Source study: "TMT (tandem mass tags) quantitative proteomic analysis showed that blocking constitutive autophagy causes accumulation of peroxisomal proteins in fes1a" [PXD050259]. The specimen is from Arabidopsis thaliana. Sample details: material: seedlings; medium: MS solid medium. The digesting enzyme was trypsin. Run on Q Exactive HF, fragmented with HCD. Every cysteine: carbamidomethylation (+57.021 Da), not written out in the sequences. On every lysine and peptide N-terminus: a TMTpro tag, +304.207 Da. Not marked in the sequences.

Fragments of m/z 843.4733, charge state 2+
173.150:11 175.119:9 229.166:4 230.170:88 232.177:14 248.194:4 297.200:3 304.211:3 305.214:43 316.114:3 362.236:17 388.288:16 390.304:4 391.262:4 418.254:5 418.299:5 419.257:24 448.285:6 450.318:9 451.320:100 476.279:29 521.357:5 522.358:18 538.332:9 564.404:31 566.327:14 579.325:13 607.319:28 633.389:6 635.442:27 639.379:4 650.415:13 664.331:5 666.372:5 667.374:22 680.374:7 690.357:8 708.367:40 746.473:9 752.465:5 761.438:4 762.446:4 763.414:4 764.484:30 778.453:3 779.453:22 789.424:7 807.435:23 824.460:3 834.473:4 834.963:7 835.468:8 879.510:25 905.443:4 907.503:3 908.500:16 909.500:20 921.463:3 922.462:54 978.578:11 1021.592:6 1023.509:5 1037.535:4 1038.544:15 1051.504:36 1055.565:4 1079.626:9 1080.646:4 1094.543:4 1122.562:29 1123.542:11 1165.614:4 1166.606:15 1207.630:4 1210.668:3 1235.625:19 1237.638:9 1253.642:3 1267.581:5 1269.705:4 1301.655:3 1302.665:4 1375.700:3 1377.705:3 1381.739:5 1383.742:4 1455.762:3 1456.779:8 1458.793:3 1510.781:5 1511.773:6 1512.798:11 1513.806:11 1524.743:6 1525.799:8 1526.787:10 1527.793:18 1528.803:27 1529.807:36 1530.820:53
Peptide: GNMTVDEALK [99%]
Modifications: only the fixed ones | Monoisotopic mass: 1684.9315 Da | Precursor error: +0.3 ppm | Cleavages seen: 9 of 9 | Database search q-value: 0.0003 | Measured neutral mass: 1684.932 Da
Explained peaks: [(451.320, "y_1"), (564.404, "y_2"), (635.442, "y_3"), (764.484, "y_4"), (879.510, "y_5"), (978.578, "y_6"), (1079.626, "y_7"), (1210.668, "y_8"), (362.236, "b_1"), (476.279, "b_2"), (607.319, "b_3"), (708.367, "b_4"), (807.435, "b_5"), (922.462, "b_6"), (1051.504, "b_7"), (1235.625, "b_9"), (746.473, "y_4-H2O"), (690.357, "b_4-H2O"), (789.424, "b_5-H2O"), (905.443, "b_6-NH3"), (448.285, "a_2"), (579.325, "a_3"), (680.374, "a_4"), (1023.509, "a_7"), (1207.630, "a_9"), (834.473, "precursor-H2O(2+)"), (834.963, "precursor-NH3(2+)"), (316.114, "internal-DEA"), (305.214, "cleaved tag"), (835.468, "precursor-NH3(2+) iso1")]